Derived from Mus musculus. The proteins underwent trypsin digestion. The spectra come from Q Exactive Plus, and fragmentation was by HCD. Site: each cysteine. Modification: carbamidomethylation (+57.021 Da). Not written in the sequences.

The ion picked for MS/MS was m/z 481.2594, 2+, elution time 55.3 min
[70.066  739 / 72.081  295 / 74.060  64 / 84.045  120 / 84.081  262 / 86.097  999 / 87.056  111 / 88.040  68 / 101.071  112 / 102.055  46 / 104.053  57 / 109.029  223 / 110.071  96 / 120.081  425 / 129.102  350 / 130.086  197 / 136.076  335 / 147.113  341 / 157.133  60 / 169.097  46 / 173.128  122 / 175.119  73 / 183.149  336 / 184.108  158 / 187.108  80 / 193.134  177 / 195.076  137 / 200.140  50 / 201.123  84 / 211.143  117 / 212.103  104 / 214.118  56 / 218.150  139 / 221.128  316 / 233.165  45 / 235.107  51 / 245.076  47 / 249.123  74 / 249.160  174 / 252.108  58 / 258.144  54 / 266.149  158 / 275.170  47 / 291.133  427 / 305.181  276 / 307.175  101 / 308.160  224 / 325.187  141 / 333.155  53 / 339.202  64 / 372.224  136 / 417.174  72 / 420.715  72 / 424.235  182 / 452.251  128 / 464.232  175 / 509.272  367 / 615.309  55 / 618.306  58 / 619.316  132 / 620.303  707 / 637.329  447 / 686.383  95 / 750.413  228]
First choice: NPIQGFSAK, 99%
Modified residues: none | Formula: C43H68N12O13 | Error: +1.4 ppm | Bonds covered: 8 of 8 | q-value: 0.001 | Source protein: Cytochrome c oxidase subunit 4 isoform 1, mitochondrial (Cox4i1, P19783) | Peptide ends: one end was not made by the enzyme | Order not fixed by the main ion series: none
Fragment ions:
70.066 → Imm-P
84.045 → Imm-Q-NH3
84.081 → Imm-K-NH3
86.097 → Imm-L/I
87.056 → a1
101.071 → Imm-Q
120.081 → Imm-F
129.102 → y1-H2O
130.086 → y1-NH3
147.113 → y1
183.149 → internal PI-CO
184.108 → a2
195.076 → b2-NH3
200.140 → y2-H2O
201.123 → y2-NH3
211.143 → internal PI
212.103 → b2
218.150 → y2
235.107 → internal FS
305.181 → y3
307.175 → b3-H2O
308.160 → b3-NH3
325.187 → b3
333.155 → internal QGF
339.202 → internal PIQ
424.235 → y8^2+
452.251 → y4
509.272 → y5
619.316 → y6-H2O
620.303 → y6-NH3
637.329 → y6
750.413 → y7